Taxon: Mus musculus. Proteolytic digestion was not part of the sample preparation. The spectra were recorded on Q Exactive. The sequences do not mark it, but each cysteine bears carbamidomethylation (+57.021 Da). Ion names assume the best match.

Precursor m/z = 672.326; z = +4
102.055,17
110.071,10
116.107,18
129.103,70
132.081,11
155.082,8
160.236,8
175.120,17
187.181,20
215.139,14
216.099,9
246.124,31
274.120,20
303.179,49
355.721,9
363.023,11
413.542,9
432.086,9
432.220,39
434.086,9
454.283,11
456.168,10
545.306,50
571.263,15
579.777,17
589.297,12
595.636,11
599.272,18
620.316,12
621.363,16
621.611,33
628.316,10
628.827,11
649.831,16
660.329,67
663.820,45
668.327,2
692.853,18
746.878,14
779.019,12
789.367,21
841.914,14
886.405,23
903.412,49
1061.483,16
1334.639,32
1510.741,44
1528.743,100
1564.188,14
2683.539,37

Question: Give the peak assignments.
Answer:
| m/z | ion |
|---|---|
| 1528.743 | b14 |
| 660.329 | y5 |
| 545.306 | y4 |
| 303.179 | y2 |
| 903.412 | y7 |
| 1510.741 | b14-H2O |
| 432.220 | y3 |
| 246.124 | a2 |
| 886.405 | y7-NH3 |
| 789.367 | y6 |
| 274.120 | b2 |
| 599.272 | y11-H2O++ |
| 692.853 | b12++ |
| 175.120 | y1 |
| 579.777 | y10++ |
| 102.055 | Imm-E |
| 1061.483 | y9 |
| 571.263 | y10-NH3++ |
| 841.914 | b16++ |
| 216.099 | int SQ |
| 155.082 | int GP |

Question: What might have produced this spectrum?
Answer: SWKPRSQLQDASSGPGTNEDLEQR [0.99]